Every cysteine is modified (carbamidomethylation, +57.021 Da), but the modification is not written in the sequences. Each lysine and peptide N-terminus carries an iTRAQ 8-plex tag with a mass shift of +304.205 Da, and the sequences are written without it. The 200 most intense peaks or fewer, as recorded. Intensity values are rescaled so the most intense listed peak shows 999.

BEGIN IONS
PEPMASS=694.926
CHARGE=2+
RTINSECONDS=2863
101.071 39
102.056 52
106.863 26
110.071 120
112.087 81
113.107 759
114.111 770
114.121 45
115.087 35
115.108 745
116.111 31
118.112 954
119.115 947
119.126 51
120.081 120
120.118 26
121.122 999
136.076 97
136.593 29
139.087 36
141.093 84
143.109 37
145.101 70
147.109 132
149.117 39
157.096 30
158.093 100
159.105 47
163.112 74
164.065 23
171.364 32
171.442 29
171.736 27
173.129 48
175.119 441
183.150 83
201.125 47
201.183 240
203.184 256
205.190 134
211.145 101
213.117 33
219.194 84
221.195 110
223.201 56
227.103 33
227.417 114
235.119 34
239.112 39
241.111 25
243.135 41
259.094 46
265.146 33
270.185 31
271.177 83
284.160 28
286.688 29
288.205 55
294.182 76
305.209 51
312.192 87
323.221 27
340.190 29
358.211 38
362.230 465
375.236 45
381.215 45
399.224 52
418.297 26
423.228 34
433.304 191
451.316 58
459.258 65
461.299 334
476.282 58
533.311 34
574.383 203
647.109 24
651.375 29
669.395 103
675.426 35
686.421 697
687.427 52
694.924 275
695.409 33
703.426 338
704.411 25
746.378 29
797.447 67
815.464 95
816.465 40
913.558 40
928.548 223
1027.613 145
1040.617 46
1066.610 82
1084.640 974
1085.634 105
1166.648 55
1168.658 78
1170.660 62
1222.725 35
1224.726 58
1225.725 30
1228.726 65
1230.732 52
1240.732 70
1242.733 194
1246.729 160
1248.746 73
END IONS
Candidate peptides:
* GVLEPLTSLR (near certain, 99%)
Modified residues: only the fixed ones
Theoretical neutral mass: 1387.8342 Da
Share of listed intensity explained: 67%
Backbone bonds with an ion: 8 of 9
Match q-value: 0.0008
Peak labels:
y1: 175.119
y2: 288.205
y3: 375.236
y4: 476.282
y6: 686.421
y7: 815.464
y8: 928.548
y9: 1027.613
b1: 362.230
b2: 461.299
b3: 574.383
b4: 703.426
b6: 913.558
y1-NH3: 158.093
y2-NH3: 271.177
y3-NH3: 358.211
y4-NH3: 459.258
y6-NH3: 669.395
y7-H2O: 797.447
y7-H2O++: 399.224
a2: 433.304
precursor++: 694.924
internal SL-CO: 173.129
internal PL-CO: 183.150
internal SL: 201.125
internal PL: 211.145
internal EP: 227.103
internal LE: 243.135
internal PLT-H2O: 294.182
internal PLT: 312.192
Imm-E: 102.056
Imm-R-NH3: 112.087
reporter ion: 113.107
reporter ion: 114.111
reporter ion: 114.121
reporter ion: 115.108
reporter ion: 116.111
reporter ion: 118.112
reporter ion: 119.115
reporter ion: 120.118
reporter ion: 121.122
y6 iso1: 687.427
y7 iso1: 816.465

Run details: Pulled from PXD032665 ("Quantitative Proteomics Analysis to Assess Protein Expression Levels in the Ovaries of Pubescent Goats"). Derived from Capra hircus. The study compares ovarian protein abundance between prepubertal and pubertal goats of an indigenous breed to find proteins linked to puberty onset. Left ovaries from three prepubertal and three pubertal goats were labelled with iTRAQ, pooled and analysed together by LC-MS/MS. Sample details: strain: Anhui white goat; material: ovary; itraq mix: prepubertal and pubertal ovaries. For digestion, trypsin was used. Acquisition instrument: Q Exactive HF.